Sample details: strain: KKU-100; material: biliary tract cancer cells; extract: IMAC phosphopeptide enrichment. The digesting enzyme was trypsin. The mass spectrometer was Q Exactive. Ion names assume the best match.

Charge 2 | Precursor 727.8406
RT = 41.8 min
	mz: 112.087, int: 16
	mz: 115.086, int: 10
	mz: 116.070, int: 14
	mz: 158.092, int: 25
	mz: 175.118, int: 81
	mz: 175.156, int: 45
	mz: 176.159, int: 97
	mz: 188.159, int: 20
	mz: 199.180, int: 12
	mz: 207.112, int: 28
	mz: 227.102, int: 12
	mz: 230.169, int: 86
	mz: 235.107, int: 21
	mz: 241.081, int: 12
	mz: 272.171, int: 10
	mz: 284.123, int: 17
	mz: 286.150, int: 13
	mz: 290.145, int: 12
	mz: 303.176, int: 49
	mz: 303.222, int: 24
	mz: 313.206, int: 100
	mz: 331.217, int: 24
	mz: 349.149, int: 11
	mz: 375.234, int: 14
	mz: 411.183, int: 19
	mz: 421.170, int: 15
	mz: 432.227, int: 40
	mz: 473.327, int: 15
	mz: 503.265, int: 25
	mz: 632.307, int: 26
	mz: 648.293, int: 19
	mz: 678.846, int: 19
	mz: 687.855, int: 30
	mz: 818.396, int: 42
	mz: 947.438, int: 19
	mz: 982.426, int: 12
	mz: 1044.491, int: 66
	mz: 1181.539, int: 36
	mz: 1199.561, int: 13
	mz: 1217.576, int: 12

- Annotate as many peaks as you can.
  175.118: y1
303.176: y2
648.293: y5
818.396: y7
947.438: y8
1044.491: y9
411.183: b1
158.092: y1-NH3
286.150: y2-NH3
678.846: parent-H3PO4++
284.123: internal-PEG
112.087: imm(R-NH3)
230.169: tag ion

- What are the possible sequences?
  {"(+229.16)-T(+79.97)PEGISEEQR": "99%"}

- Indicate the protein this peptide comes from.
  Pleckstrin homology-like domain family B member 2 (PHLDB2, Q86SQ0), residues 574 to 583.

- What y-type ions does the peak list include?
  y1, y2, y5, y7, y8 and y9.